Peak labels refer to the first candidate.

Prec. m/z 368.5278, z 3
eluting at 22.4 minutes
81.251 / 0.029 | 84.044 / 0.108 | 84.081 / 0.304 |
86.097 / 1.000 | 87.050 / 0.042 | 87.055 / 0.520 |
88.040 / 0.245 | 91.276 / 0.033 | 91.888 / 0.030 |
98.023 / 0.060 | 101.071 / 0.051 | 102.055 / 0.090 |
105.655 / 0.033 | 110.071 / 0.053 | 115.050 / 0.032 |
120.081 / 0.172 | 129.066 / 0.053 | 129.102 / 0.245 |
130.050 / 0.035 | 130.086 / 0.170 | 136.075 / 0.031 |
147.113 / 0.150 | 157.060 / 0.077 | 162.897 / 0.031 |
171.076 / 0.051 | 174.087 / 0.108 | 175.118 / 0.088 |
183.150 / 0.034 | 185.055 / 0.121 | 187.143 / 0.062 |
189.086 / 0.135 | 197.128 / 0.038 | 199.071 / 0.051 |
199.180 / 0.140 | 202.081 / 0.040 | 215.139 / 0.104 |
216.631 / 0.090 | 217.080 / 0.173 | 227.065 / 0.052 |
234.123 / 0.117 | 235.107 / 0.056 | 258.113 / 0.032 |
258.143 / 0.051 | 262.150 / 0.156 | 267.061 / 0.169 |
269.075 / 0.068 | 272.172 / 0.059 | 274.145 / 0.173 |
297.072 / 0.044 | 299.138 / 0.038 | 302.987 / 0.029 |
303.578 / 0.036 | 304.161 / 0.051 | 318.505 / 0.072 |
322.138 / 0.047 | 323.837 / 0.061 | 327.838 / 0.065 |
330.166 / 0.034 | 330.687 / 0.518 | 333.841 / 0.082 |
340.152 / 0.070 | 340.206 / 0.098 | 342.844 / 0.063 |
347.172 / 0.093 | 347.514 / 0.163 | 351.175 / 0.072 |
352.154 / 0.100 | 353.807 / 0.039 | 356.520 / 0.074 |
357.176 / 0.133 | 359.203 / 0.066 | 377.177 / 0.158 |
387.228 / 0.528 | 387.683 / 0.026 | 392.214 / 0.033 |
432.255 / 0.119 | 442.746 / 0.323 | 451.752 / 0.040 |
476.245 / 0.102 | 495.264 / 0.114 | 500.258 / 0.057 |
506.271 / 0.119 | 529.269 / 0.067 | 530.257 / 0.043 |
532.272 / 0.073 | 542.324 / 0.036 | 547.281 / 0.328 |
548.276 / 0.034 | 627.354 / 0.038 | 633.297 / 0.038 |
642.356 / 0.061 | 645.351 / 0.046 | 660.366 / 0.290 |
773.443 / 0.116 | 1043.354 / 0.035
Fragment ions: 84.044 -> Imm-E-H2O | 84.081 -> Imm-K-NH3 | 86.097 -> Imm-L/I | 87.055 -> a1 | 88.040 -> Imm-D | 102.055 -> Imm-E | 129.102 -> y1-H2O | 130.086 -> y1-NH3 | 147.113 -> y1 | 174.087 -> a2 | 185.055 -> b2-NH3 | 189.086 -> int. SE-CO | 199.071 -> int. SE-H2O | 202.081 -> b2 | 216.631 -> y3 2+ | 217.080 -> int. SE | 258.143 -> y2-H2O | 274.145 -> y4 2+ | 330.166 -> int. SEL | 330.687 -> y5 2+ | 387.228 -> y6 2+ | 432.255 -> y3 | 442.746 -> y7-H2O 2+ | 451.752 -> y7 2+ | 495.264 -> y8 2+ | 529.269 -> y4-H2O | 530.257 -> y4-NH3 | 547.281 -> y4 | 642.356 -> y5-H2O | 660.366 -> y5 | 773.443 -> y6
Assignment: NSELLDREK (very strong)
PTMs: none
Chemical formula: C45H78N14O18
Monoisotopic mass: 1102.5619 Da
Explained intensity: 60%
Cleavages seen: 7 of 8
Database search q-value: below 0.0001
Protein match: Cadherin related family member 2 (CDHR2, A0ABI0NJ88)
Residues: 622-630
Species: Bos taurus

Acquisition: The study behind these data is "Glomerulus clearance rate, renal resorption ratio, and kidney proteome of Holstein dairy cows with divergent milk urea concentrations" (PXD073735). The analysed material came from Bos taurus. Experimental condition: strain: German Holstein; material: kidney cortex and medulla; medium: total mixed ration, 15% crude protein. Proteins were subjected to digestion with trypsin. The instrument used was Q Exactive HF.